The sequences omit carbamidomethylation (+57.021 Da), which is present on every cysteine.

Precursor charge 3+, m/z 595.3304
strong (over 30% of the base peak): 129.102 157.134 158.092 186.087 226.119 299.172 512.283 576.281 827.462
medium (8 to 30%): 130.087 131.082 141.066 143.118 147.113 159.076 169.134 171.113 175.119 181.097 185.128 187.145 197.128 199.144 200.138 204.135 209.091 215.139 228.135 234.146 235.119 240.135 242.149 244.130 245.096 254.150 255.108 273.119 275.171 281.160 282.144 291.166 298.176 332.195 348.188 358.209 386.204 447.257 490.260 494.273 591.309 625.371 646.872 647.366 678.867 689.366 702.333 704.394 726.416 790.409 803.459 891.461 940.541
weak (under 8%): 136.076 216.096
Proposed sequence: ALDKPERPM[Oxidation]VAIVGGSK [0.90]
Modifications: oxidation on M9
Theoretical neutral mass: 1782.9662 Da
Error: +1.8 ppm
Share of listed intensity explained: 27%
Cleavages seen: 7 of 16
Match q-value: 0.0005
From protein: Phosphoglycerate kinase (pgk, B4EUH8)
Residues: 177-193
Species: Proteus mirabilis
Measured neutral mass: 1782.969 Da
Residues the ladder does not order: A1-L2, D3-K4, P5-I12
Fragment matches:
y1-H2O	129.102
y1-NH3	130.087
y1	147.113
a2	157.134
b2	185.128
y2	234.146
b5-H2O++	254.150
b3-H2O	282.144
y3	291.166
y4	348.188
y5	447.257
y13-CH4SO++	646.872
y13++	678.867
Looks chimeric with: SAGGIVLTGSAAGK (2+, m/z 594.83): b2 159.076, y2 204.135, b3 216.096, b4 273.119, y3 275.171, b5 386.204, y6 490.260, y7 591.309, y8 704.394, y9 803.459

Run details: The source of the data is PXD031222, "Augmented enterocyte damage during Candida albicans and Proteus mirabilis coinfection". Species in the dataset: Candida albicans and Proteus mirabilis HI4320. Recorded for this sample: strain: HI4320; medium: KBM cell culture medium; treatment: none (unconditioned medium); time: 5 h. The digest was prepared with trypsin. Instrument = Q Exactive HF.